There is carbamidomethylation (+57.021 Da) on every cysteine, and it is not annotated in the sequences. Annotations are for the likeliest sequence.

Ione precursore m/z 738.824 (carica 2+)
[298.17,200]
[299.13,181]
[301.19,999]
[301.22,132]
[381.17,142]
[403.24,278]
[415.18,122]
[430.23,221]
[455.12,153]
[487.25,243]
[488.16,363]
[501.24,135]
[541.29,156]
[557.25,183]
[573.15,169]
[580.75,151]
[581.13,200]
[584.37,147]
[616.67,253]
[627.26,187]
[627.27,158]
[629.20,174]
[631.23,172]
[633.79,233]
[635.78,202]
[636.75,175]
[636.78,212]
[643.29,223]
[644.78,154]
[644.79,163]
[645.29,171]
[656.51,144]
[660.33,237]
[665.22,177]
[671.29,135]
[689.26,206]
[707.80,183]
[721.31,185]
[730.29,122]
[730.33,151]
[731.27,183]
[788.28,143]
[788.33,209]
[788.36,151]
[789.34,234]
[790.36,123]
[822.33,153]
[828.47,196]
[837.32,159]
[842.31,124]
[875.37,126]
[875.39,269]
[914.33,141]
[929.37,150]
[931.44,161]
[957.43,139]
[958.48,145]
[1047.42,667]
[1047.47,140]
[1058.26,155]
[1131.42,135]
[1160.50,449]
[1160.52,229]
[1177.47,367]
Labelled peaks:
| m/z | ion |
|---|---|
| 301.19 | y3 +PGK |
| 788.33 | y6 +PFY[Phospho] |
| 875.37 | y7 +S |
| 1047.42 | y9 +GD |
| 1160.50 | y10 +L |
| 580.75 | y10++ |
| 644.79 | y11++ +Q |
| 430.23 | b4 |
| 487.25 | b5 +G |
| 635.78 | y11-H2O++ |
| 299.13 | b3-H2O |
| 671.29 | b7-H2O |
| 645.29 | y11++ iso1 |
Proposed sequence: TSQLGDSPFY[Phospho]PGK 98%
Mods: phosphorylation on Y10
Monoisotopic mass: 1475.6334 Da
Intensity explained: 30%
Bonds covered: 7 of 12
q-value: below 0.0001
Residues the ladder does not order: T1-S2, P8-Y10, P11-K13

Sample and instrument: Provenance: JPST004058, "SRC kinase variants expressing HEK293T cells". organism=Homo sapiens. Conditions of this sample: strain: HEK293T; material: cell lysate; extract: TiO2 phosphopeptide enrichment. The digest was prepared with trypsin.